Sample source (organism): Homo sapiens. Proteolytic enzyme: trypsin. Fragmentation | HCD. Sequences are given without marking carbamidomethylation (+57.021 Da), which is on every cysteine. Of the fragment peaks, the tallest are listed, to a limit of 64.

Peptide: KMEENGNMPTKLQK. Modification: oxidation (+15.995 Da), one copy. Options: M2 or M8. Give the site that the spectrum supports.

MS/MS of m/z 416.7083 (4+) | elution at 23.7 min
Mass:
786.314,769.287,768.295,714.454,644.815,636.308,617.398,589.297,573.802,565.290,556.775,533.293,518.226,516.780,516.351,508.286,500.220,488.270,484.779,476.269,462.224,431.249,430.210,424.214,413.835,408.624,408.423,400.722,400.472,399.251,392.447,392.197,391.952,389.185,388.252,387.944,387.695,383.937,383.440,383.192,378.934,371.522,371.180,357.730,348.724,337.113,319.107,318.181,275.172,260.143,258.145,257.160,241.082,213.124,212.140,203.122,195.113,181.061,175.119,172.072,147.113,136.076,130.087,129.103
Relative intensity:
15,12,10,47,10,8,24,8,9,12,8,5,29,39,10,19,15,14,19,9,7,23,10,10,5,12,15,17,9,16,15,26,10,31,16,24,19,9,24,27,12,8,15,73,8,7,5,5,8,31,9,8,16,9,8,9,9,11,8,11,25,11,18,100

Evidence: b2 at 260.143, b3 at 389.185 and y9²⁺ at 516.780. Fits M8. Does not fit M2. It sits on M8: KMEENGNM[+15.9949]PTKLQK.

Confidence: near certain
Labelled peaks: y1-H2O at 129.103; y1-NH3 at 130.087; y1 at 147.113; internal-NG at 172.072; y2-H2O at 257.160; y2-NH3 at 258.145; b2 at 260.143; y2 at 275.172; internal-GNM[+15.9949] at 319.107; y6-H2O²⁺ at 348.724; y6²⁺ at 357.730; b3-H2O at 371.180; y3 at 388.252; b3 at 389.185; y7-CH4SO²⁺ at 399.251; y7²⁺ at 431.249; y9-CH4SO²⁺ at 484.779; y8²⁺ at 488.270; b4-H2O at 500.220; y4 at 516.351; y9²⁺ at 516.780; b4 at 518.226; y10-NH3²⁺ at 565.290; y10²⁺ at 573.802; y5 at 617.398; y6 at 714.454; b7-NH3 at 786.314